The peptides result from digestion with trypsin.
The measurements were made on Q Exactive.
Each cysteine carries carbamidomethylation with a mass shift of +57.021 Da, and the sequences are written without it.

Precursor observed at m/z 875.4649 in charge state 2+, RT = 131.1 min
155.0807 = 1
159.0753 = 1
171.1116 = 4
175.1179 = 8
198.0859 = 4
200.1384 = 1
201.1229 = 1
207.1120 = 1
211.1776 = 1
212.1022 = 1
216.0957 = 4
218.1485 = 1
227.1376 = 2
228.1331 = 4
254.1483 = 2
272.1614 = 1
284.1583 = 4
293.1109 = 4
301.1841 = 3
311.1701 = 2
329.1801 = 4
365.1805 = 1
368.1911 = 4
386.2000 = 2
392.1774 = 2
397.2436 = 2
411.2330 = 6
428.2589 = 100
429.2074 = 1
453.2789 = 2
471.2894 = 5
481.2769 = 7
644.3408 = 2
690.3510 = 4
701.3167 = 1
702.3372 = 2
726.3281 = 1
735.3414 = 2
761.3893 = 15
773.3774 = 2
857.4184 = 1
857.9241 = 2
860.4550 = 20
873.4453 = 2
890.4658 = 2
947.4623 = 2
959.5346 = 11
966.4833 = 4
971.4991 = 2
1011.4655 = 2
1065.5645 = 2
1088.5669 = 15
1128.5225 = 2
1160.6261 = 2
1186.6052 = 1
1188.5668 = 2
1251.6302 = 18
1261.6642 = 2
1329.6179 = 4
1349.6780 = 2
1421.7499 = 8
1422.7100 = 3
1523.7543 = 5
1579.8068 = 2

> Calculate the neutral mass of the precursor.
1748.915 Da [(m/z − 1.00728) × 2].

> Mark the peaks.
y4 428.2589
y8 860.4550
y11 1251.6302
y7 761.3893
y10 1088.5669
y1 175.1179
b6-18 481.2769
y4-17 411.2330
b2 171.1116
b3 228.1331
internal YE 293.1109
internal GTG-18 198.0859
y6 690.3510
internal GTG 216.0957
b4 329.1801
b5-18 368.1911
a4 301.1841
b5 386.2000
b4-18 311.1701
internal PGV 254.1483
internal YEV 392.1774
y15 1579.8068
b7-18 644.3408
b8-18 773.3774
a3 200.1384
internal PG 155.0807
internal GT 159.0753
internal IGT 272.1614

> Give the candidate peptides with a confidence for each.
GIGTGLYEVVAFDPGVR
ID confidence: confident, 99%